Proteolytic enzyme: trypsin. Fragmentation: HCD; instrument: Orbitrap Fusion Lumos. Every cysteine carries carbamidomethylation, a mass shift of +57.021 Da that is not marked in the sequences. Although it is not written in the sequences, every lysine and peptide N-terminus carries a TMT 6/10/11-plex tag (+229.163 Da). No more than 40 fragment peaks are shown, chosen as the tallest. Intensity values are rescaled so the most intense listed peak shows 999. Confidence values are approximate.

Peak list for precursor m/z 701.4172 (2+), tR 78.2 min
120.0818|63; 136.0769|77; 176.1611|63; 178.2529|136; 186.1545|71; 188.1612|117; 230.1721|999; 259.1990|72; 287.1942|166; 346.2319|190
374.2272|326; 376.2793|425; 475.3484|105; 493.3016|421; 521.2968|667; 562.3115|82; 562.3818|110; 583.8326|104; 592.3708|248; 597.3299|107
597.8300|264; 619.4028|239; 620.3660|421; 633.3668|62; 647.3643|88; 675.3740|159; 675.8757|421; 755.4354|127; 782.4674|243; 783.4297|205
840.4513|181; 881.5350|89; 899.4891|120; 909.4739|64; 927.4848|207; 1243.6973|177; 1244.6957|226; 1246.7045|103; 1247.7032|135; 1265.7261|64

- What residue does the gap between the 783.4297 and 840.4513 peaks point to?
  Between the peaks lies a gap of 57.0216, matching glycine (G), for which the residue mass is 57.0215.

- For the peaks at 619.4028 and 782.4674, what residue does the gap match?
  The step is 163.0646; tyrosine (Y) has residue mass 163.0633 and matches it.

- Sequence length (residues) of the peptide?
  Length: 9 residues.

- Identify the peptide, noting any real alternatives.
  1. GSFVYGSVK	secure

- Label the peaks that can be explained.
  y1 at 376.2793, y2 at 475.3484, y3 at 562.3818, y4 at 619.4028, y5 at 782.4674, y6 at 881.5350, b1 at 287.1942, b2 at 374.2272, b3 at 521.2968, b4 at 620.3660, b5 at 783.4297, b6 at 840.4513, b7 at 927.4848, b7-H2O at 909.4739, a1 at 259.1990, a2 at 346.2319, a3 at 493.3016, a4 at 592.3708, a5 at 755.4354, a7 at 899.4891, imm F at 120.0818, imm Y at 136.0769, tag ion at 230.1721

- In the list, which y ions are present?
  y1, y2, y3, y4, y5 and y6.

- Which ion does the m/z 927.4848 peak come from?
  The annotation at m/z 927.4848 is b7, which stands for the first 7 residues (GSFVYGS), charge 1+.

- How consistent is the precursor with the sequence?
  +9.2 ppm, based on a calculated m/z of 701.4107.